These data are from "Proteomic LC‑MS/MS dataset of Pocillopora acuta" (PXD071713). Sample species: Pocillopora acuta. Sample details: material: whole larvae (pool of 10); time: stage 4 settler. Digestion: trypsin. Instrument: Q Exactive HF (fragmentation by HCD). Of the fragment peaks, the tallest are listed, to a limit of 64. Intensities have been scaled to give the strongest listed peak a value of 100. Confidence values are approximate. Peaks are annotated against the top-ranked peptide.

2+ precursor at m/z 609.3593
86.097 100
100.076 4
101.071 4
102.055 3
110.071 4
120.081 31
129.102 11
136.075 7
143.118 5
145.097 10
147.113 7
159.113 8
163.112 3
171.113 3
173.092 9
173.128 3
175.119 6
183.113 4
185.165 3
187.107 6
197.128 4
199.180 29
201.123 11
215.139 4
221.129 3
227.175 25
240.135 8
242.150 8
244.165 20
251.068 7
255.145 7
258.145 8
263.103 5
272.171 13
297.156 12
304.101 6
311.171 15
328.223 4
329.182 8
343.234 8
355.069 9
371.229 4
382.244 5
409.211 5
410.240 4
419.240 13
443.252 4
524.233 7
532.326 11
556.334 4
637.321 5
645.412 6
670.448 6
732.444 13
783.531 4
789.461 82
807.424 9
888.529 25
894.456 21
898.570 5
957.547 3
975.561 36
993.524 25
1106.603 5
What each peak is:
* 147.113 = y1
* 244.165 = y2
* 343.234 = y3
* 670.448 = y6
* 783.531 = y7
* 173.092 = b2
* 129.102 = y1-H2O
* 145.097 = a2
* 328.223 = int(ITL)
* 443.252 = int(DITL)
* 86.097 = immonium L/I
* 120.081 = immonium F
Match: ATFDITLIVPK (99%)
Modified residues: none
Formula: C58H96N12O16
Calculated mass: 1216.7067 Da
Matched intensity: 29%
Neutral mass: 1216.704 Da